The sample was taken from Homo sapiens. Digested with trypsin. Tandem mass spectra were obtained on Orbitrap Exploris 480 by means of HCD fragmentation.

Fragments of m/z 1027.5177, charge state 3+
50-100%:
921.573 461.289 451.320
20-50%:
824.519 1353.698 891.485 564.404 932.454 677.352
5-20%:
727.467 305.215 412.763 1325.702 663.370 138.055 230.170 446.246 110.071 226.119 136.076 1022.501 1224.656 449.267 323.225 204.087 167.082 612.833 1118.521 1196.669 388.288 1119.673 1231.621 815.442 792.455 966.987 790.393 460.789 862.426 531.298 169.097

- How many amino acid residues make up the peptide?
  The peptide has 22 residues.

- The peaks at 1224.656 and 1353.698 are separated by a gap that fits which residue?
  The gap is 129.042, which matches glutamate (E), residue mass 129.043.

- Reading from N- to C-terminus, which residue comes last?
  K (lysine).

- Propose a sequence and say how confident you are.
  [TMTpro]-RSDLDLGYEPEGSAS[Phospho]PTPPYLK[TMTpro] - 0.95

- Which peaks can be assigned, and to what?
  y1 at 451.320; y2 at 564.404; y3 at 727.467; y4 at 824.519; y4^2 at 412.763; y5 at 921.573; y5^2 at 461.289; y7 at 1119.673; b3 at 663.370; b5 at 891.485; b5^2 at 446.246; b7^2 at 531.298; b8 at 1224.656; b8^2 at 612.833; b9 at 1353.698; b9^2 at 677.352; b11^2 at 790.393; b13^2 at 862.426; y13-H3PO4^2 at 815.442; b15-H3PO4^2 at 932.454; a9 at 1325.702; Y immonium at 136.076; tag ion at 305.215